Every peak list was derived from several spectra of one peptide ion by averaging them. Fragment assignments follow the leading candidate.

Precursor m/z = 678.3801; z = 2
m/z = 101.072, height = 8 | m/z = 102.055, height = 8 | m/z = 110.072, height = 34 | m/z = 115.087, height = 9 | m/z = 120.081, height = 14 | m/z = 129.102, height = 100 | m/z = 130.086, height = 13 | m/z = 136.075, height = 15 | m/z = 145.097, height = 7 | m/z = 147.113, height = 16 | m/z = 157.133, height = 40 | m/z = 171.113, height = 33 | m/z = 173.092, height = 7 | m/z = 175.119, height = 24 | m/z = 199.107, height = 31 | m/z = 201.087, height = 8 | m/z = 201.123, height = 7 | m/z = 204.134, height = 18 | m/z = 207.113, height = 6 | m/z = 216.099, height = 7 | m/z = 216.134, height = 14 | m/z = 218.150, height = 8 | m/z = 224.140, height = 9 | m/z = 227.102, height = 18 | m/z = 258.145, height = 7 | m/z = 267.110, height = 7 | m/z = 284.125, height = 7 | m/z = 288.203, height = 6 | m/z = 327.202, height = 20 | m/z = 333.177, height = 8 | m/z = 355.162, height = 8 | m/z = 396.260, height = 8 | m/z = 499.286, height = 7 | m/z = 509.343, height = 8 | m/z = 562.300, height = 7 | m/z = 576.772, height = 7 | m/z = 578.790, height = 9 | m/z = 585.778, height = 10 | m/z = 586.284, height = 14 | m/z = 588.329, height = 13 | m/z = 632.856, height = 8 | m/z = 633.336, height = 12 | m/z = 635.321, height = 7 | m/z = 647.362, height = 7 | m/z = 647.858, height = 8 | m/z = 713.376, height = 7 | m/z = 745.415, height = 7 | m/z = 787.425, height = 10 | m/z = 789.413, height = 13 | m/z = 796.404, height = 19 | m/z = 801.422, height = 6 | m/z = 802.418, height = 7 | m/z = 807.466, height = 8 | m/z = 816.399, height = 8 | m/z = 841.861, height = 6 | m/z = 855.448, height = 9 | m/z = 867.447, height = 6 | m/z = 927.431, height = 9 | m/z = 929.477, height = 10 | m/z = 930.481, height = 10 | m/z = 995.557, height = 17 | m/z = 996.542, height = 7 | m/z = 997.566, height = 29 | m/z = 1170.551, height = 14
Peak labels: y1 +K (147.113) | y2 +G (204.134) | y3 +E (333.177) | y6 +ALA (588.329) | y8 +AQ (787.425) | b2 +TP (199.107) | b3 +K (327.202) | y1-H2O (129.102) | y1-NH3 (130.086) | y5-H2O (499.286) | a2 (171.113) | Q immonium (101.072) | E immonium (102.055)
Shortlist:
1. TPKPI[Dioxidation]AQALAEGK, probability 99%
Protein: DNA-binding protein StpA (stpA, P0ACG1)
Residues the ladder does not order: T1-P2, P4-I5, A6-Q7, A8-A10

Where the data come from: Material from Escherichia coli was analysed. Acquired with HCD fragmentation.